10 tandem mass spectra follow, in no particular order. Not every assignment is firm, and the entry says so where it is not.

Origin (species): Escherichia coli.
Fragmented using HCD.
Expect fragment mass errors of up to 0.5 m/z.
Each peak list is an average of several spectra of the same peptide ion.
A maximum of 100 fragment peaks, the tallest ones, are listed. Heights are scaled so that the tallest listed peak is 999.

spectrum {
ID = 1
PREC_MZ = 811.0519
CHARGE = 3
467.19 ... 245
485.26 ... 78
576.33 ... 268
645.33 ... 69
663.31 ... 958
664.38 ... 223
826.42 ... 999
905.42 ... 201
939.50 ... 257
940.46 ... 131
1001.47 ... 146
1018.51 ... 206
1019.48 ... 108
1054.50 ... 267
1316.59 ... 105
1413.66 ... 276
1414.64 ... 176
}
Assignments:
  576.33 y5
  663.31 y6 +S
  826.42 y7 +Y
  939.50 y8 +L
  1054.50 y9 +D
  1316.59 y11 +DF
  1413.66 y12 +P
  485.26 b5
  905.42 b9
  1018.51 b10 +I
  645.33 y6-18
  467.19 b5-18
  1001.47 b10-17
  664.38 y6 13C
  940.46 y8 13C
  1019.48 b10 13C
  1414.64 y12 13C
Call: ELGNAFSADIPDFDLYSSNTVR (very likely, 90%)
Modified residues: none
Monoisotopic mass: 2430.1339 Da
Residues the ladder does not order: E1-A5, F6-D9, D12-F13, S18-R22

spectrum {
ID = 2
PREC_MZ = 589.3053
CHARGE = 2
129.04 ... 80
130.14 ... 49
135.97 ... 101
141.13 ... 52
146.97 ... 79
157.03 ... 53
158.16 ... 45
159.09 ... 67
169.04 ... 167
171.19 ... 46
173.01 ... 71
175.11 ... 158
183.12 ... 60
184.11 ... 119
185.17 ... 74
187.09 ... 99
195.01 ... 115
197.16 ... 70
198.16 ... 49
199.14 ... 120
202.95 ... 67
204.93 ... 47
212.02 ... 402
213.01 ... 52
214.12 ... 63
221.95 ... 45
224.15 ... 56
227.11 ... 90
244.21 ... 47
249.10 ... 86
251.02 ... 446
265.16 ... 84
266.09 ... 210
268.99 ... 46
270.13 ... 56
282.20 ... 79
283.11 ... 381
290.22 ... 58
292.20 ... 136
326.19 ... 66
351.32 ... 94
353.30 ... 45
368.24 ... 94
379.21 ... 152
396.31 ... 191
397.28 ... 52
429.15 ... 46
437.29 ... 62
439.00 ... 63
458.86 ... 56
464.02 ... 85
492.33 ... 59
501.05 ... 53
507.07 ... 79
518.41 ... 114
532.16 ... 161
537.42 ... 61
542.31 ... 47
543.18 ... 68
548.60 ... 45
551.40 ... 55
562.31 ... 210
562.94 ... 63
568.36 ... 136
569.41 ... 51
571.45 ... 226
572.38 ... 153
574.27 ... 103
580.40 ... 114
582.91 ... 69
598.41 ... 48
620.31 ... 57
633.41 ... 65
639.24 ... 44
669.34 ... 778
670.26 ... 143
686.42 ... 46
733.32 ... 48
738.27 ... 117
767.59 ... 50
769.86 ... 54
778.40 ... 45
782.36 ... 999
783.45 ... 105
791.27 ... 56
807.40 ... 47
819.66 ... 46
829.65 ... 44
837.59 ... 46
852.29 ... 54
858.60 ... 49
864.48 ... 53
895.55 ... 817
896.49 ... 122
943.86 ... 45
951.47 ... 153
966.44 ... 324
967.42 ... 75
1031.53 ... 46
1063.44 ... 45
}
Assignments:
  175.11 y1 +R
  290.22 y2 +D
  437.29 y3 +F
  568.36 y4 +M
  669.34 y5 +T
  782.36 y6 +I
  895.55 y7 +L
  966.44 y8 +A
  212.02 b2 +NP
  283.11 b3 +A
  396.31 b4 +L
  195.01 b2-17
  265.16 b3-18
  266.09 b3-17
  379.21 b4-17
  492.33 b5-17
  184.11 a2
  368.24 a4
  580.40 precursor-18^2
  397.28 b4 13C
  569.41 y4 13C
  670.26 y5 13C
  783.45 y6 13C
  896.49 y7 13C
  967.42 y8 13C
Call: NPALITMFDR (near certain, 99%)
Modified residues: none
Monoisotopic mass: 1176.5961 Da
Residues the ladder does not order: N1-P2

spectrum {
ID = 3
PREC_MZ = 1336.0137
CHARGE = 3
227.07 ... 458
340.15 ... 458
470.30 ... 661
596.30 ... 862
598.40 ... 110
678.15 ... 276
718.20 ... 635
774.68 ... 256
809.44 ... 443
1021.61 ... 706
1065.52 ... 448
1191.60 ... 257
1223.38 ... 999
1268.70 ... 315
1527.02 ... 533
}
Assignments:
  596.30 y5
  1021.61 y9
  774.68 y14^2
  470.30 b5
  809.44 b8 +PEI
  1065.52 b10 +QQ
  678.15 y19^3 or b7-18
  718.20 y13^2 or b13^2
Call: Q[-17.0265]AADTPEIQQLQQQVAENPEDAALATQLALQLHQVGR (toss-up, 60%)

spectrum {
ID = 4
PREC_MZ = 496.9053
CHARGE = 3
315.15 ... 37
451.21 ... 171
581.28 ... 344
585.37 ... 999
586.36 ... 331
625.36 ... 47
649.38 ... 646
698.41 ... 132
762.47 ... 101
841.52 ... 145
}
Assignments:
  649.38 y6
  762.47 y7 +I
Call: HEQGAGFIAQGM[+15.9949]AR (toss-up, 60%)

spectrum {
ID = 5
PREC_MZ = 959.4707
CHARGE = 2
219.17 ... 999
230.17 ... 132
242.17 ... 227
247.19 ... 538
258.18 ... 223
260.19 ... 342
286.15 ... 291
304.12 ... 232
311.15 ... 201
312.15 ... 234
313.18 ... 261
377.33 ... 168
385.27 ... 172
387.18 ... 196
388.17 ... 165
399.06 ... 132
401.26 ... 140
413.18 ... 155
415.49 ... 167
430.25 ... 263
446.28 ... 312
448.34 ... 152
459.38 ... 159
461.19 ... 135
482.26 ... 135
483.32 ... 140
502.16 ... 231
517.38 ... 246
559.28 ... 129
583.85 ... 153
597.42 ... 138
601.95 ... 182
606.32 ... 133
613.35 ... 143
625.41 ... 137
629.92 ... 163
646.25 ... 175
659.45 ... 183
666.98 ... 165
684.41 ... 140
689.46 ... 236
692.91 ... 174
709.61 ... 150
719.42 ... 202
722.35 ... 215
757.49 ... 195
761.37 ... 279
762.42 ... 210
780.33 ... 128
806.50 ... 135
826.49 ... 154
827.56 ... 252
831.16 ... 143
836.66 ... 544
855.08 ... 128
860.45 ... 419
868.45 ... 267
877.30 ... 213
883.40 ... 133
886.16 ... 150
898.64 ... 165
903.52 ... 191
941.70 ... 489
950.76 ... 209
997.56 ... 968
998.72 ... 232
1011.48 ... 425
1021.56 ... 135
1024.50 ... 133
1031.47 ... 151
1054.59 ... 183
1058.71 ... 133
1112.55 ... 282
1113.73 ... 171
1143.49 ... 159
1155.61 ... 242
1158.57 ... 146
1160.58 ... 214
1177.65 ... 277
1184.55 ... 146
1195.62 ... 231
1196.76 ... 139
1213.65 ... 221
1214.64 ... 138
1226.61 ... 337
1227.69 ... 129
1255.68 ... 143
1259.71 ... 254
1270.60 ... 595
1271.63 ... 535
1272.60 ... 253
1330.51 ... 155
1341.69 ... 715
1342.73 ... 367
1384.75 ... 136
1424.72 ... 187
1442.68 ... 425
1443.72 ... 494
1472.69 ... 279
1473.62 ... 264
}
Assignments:
  260.19 y2 +LK
  446.28 y3 +W
  517.38 y4 +A
  646.25 y5 +E
  761.37 y6 +D
  860.45 y7 +V
  997.56 y8 +H
  1112.55 y9 +D
  1213.65 y10 +T
  1270.60 y11 +G
  1341.69 y12 +A
  1442.68 y13 +T
  757.49 y14^2 +A
  836.66 y16^2 +GT
  886.16 y17^2 +V
  247.19 b2 +FV
  304.12 b3 +G
  806.50 b9
  1472.69 b15
  242.17 y2-18
  1195.62 y10-18
  1424.72 y13-18
  286.15 b3-18
  387.18 b4-18
  559.28 b6-18
  903.52 b10-18
  219.17 a2
  448.34 a5
  950.76 precursor-18^2
  998.72 y8 13C
  1113.73 y9 13C
  1196.76 y10-18 13C
  1214.64 y10 13C
  1271.63 y11 13C
  1342.73 y12 13C
  1473.62 b15 13C
Call: FVGTATAGTDHVDEAWLK (near certain, 99%)
Modified residues: none
Monoisotopic mass: 1916.9268 Da
Residues the ladder does not order: L17-K18

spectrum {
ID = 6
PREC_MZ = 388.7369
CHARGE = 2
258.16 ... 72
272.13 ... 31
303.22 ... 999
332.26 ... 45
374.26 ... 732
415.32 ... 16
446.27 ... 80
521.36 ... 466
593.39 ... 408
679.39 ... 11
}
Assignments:
  303.22 y3 +VGK
  374.26 y4 +A
  521.36 y5 +F
  446.27 a5
Call: AIAFAVGK (very likely, 90%)
Modified residues: none
Monoisotopic mass: 775.4592 Da
Residues the ladder does not order: A1-A3, V6-K8

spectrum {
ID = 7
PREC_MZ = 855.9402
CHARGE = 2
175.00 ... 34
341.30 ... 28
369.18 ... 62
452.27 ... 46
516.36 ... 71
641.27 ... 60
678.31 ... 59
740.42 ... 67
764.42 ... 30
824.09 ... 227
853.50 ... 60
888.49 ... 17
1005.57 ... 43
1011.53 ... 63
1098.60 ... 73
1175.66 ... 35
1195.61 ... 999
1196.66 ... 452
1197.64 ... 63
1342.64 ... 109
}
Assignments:
  175.00 y1 +R
  641.27 y5
  740.42 y6 +V
  853.50 y7 +L
  1011.53 y9 +SA
  1098.60 y10 +S
  1195.61 y11 +P
  1342.64 y12 +M[+15.9949]
  369.18 b4
  516.36 b5 +M[+15.9949]
  341.30 a4
  1196.66 y11 13C
Call: LALAM[+15.9949]PSSALVDTYSR (near certain, 99%)
Modified residues: oxidation on M5
Monoisotopic mass: 1709.8658 Da
Residues the ladder does not order: L1-A4, S8-A9, D12-S15

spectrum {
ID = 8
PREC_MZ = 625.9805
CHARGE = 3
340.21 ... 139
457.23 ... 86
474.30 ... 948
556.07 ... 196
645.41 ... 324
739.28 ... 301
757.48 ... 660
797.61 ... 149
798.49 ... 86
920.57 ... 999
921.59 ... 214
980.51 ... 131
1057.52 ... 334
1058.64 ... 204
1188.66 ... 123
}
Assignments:
  474.30 y4
  757.48 y7 +LGI
  920.57 y8 +Y
  1057.52 y9 +H
  1188.66 y10 +M
  645.41 b12^2
  457.23 y4-17
  921.59 y8 13C
  1058.64 y9 13C
Call: ESLASEAMHYLGIPTTR (very likely, 90%)
Modified residues: none
Monoisotopic mass: 1874.9196 Da
Residues the ladder does not order: E1-A7, L11-G12, P14-R17

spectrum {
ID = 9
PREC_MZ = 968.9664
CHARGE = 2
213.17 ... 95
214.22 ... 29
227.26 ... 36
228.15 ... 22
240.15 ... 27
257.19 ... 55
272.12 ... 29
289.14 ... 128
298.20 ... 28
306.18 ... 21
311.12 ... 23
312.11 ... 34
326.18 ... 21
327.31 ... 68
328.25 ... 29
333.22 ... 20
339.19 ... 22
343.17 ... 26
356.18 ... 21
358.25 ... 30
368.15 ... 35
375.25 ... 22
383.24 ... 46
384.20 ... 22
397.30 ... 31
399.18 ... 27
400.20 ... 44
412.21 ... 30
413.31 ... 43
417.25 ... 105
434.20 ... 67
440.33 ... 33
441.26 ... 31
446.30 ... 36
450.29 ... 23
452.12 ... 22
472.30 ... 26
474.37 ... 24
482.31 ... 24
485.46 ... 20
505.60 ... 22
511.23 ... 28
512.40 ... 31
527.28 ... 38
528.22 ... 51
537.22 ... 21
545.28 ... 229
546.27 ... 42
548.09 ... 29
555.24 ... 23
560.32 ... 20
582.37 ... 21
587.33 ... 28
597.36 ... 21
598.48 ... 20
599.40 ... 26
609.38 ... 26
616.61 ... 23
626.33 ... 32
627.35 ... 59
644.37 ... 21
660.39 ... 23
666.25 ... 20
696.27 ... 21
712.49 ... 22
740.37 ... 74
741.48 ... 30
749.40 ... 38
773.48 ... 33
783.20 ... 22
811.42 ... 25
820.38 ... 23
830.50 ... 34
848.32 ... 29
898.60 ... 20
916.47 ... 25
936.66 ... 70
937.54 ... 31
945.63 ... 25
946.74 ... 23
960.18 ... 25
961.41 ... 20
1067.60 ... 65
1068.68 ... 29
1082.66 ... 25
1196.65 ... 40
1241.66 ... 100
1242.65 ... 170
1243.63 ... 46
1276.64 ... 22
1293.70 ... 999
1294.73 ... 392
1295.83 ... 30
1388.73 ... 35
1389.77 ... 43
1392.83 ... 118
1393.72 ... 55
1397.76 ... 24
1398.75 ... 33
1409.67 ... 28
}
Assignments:
  333.22 y3 +ASR
  446.30 y4 +L
  660.39 y6 +DV
  773.48 y7 +L
  936.66 y8 +Y
  1067.60 y9 +M
  1196.65 y10 +E
  1293.70 y11 +P
  1392.83 y12 +V
  289.14 b2 +C[+57.0215]Q
  417.25 b3 +Q
  545.28 b4 +Q
  644.37 b5 +V
  1276.64 y11-17
  272.12 b2-17
  399.18 b3-18
  400.20 b3-17
  527.28 b4-18
  528.22 b4-17
  626.33 b5-18
  627.35 b5-17
  546.27 b4 13C
  937.54 y8 13C
  1068.68 y9 13C
  1294.73 y11 13C
  1393.72 y12 13C
Call: C[+57.0215]QQQVPEMYLDVLASR (near certain, 98%)
Modified residues: carbamidomethylation on C1
Monoisotopic mass: 1935.9183 Da
Residues the ladder does not order: C1-Q2, D11-V12, A14-R16

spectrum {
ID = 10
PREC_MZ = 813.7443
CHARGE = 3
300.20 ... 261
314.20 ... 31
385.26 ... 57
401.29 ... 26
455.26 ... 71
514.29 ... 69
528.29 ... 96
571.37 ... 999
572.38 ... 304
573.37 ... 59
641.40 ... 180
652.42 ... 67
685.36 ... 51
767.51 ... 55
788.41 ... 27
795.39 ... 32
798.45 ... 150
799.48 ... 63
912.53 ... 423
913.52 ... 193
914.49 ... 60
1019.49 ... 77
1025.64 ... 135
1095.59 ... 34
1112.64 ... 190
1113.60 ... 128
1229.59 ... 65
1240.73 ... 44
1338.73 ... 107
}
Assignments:
  571.37 y5
  798.45 y7 +NI
  912.53 y8 +N
  1025.64 y9 +I
  1112.64 y10 +S
  1240.73 y11 +Q
  300.20 b3 +GEI
  641.40 b6 +LEV
  1095.59 y10-17
  385.26 a4
  514.29 a5
  572.38 y5 13C
  913.52 y8 13C
  1113.60 y10 13C
Call: GEILEVVSDC[+57.0215]PQSINNIPLDAR (very likely, 90%)
Modified residues: carbamidomethylation on C10
Monoisotopic mass: 2438.2111 Da
Residues the ladder does not order: G1-I3, L4-V6, V7-P11, N16-I17, P18-R22